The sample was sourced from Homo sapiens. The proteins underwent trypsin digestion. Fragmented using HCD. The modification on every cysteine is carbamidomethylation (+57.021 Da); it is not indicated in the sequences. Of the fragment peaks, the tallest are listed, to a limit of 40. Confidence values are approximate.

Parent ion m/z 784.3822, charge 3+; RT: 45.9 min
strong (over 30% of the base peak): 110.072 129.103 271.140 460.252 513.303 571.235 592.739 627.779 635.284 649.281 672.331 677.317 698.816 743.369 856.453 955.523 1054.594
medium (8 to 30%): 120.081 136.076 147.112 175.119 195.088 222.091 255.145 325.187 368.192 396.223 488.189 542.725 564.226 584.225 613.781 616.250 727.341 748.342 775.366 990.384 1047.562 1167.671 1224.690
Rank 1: [Carbamyl]-SGYHQSASEHGLVVIAPDTSPR (confidence 99%)
Modifications: carbamylation on the N-terminus; Molecular formula: C100H155N31O35; Calculated monoisotopic mass: 2350.1302 Da; Precursor error: -2.3 ppm; Taxon: Homo sapiens; Measured neutral mass: 2350.125 Da; Order taken from the database: S1-H4, S6-E9, P17-D18, T19-P21
Peaks accounted for: H immonium = 110.072, Y immonium = 136.076, y1 = 175.119, int. HG = 195.088, y2-NH3 = 255.145, y4 = 460.252, b4 = 488.189, b10++ = 564.226, b11-NH3++ = 584.225, b11++ = 592.739, b5 = 616.250, b12++ = 649.281, y6 = 672.331, b13++ = 698.816, y7 = 743.369, y8 = 856.453, y9 = 955.523, b9 = 990.384, y10 = 1054.594, y11 = 1167.671, y12 = 1224.690